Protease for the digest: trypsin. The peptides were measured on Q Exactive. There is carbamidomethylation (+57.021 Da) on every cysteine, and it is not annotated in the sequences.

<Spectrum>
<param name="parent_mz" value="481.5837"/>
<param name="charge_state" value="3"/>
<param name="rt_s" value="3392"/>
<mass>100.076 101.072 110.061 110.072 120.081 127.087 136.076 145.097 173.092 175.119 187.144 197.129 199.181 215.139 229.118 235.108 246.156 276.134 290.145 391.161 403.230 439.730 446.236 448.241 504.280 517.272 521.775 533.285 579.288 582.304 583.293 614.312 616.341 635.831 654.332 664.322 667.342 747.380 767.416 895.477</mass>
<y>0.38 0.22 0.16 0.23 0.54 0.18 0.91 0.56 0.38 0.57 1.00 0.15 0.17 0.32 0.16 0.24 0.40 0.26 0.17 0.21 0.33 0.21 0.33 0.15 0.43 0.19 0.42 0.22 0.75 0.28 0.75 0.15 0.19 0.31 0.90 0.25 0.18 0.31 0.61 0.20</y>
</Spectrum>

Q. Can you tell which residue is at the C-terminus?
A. That is arginine (R).

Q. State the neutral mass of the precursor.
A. The expression (m/z − 1.00728) × 3 evaluates to 1441.729 Da.

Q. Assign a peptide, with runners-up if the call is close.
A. ATLDFQLAHAEAR [99%]

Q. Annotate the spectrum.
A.
imm. Q	101.072
imm. H	110.072
imm. F	120.081
a2	145.097
b2	173.092
y1	175.119
TL-CO internal	187.144
TL-H2O internal	197.129
TL internal	215.139
LD internal	229.118
y2	246.156
FQ internal	276.134
DFQ internal	391.161
y8-NH3²⁺	439.730
y4	446.236
y8²⁺	448.241
y9²⁺	521.775
y10²⁺	579.288
y5	583.293
y11²⁺	635.831
y6	654.332
y7	767.416
y8	895.477

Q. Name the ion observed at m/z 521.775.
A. m/z 521.775, ion y9²⁺, the last 9 residues (FQLAHAEAR), charge 2+.

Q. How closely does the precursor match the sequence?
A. The mass error is -1.5 ppm, as the calculated m/z is 481.5844.

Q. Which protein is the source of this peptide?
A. Ethanolamine ammonia-lyase small subunit (eutC, A0ABX6EFD0, Methylocystis rosea), residues 36 to 48.